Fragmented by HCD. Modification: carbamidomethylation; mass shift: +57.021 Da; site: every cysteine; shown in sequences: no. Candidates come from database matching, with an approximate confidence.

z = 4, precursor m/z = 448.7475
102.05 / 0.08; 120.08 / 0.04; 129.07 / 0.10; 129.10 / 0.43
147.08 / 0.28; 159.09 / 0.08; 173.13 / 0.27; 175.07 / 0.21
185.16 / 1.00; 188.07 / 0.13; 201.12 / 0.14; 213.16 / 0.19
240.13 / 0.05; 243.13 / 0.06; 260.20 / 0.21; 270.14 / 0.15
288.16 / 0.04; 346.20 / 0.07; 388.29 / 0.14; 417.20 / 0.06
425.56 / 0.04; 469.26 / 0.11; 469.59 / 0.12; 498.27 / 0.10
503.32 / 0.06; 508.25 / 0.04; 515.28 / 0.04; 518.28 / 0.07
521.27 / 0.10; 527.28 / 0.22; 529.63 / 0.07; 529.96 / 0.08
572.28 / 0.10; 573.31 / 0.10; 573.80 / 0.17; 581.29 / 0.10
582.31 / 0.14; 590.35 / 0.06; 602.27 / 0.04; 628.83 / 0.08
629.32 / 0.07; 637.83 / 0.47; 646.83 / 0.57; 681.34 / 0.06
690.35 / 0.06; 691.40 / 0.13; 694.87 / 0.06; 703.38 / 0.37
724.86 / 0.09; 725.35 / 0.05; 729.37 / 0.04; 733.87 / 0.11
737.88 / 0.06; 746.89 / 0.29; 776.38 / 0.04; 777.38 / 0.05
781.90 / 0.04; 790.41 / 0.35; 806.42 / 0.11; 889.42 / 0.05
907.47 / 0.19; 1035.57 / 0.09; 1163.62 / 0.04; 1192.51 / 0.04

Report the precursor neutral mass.
The neutral mass is 1790.961 Da, from (m/z − 1.00728) × 4.

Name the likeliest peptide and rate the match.
VISSIEQKTDTSDKKL
Reliability: firm, 99%

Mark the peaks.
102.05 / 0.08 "E immonium"; 120.08 / 0.04 "?"; 129.07 / 0.10 "?"; 129.10 / 0.43 "?"
147.08 / 0.28 "int. SS-CO"; 159.09 / 0.08 "?"; 173.13 / 0.27 "int. IS-CO"; 175.07 / 0.21 "int. SS"
185.16 / 1.00 "a2"; 188.07 / 0.13 "?"; 201.12 / 0.14 "int. IS"; 213.16 / 0.19 "b2"
240.13 / 0.05 "?"; 243.13 / 0.06 "int. IE"; 260.20 / 0.21 "y2"; 270.14 / 0.15 "int. ISS-H2O"
288.16 / 0.04 "int. ISS"; 346.20 / 0.07 "y6++"; 388.29 / 0.14 "y3"; 417.20 / 0.06 "int. SSIE"
425.56 / 0.04 "?"; 469.26 / 0.11 "y12+++"; 469.59 / 0.12 "y12+++ 13C"; 498.27 / 0.10 "y13+++"
503.32 / 0.06 "y4"; 508.25 / 0.04 "?"; 515.28 / 0.04 "?"; 518.28 / 0.07 "y9++"
521.27 / 0.10 "?"; 527.28 / 0.22 "y14+++"; 529.63 / 0.07 "?"; 529.96 / 0.08 "?"
572.28 / 0.10 "?"; 573.31 / 0.10 "y10-H2O++"; 573.80 / 0.17 "y10-NH3++"; 581.29 / 0.10 "?"
582.31 / 0.14 "y10++"; 590.35 / 0.06 "y5"; 602.27 / 0.04 "?"; 628.83 / 0.08 "?"
629.32 / 0.07 "?"; 637.83 / 0.47 "y11-H2O++"; 646.83 / 0.57 "y11++"; 681.34 / 0.06 "?"
690.35 / 0.06 "?"; 691.40 / 0.13 "y6"; 694.87 / 0.06 "y12-NH3++"; 703.38 / 0.37 "y12++"
724.86 / 0.09 "?"; 725.35 / 0.05 "?"; 729.37 / 0.04 "?"; 733.87 / 0.11 "?"
737.88 / 0.06 "y13-H2O++"; 746.89 / 0.29 "y13++"; 776.38 / 0.04 "?"; 777.38 / 0.05 "?"
781.90 / 0.04 "y14-NH3++"; 790.41 / 0.35 "y14++"; 806.42 / 0.11 "y7"; 889.42 / 0.05 "?"
907.47 / 0.19 "y8"; 1035.57 / 0.09 "y9"; 1163.62 / 0.04 "y10"; 1192.51 / 0.04 "?"

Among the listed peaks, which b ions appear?
b2.

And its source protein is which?
14-3-3 protein theta (YWHAQ, P27348), residues 61 to 76.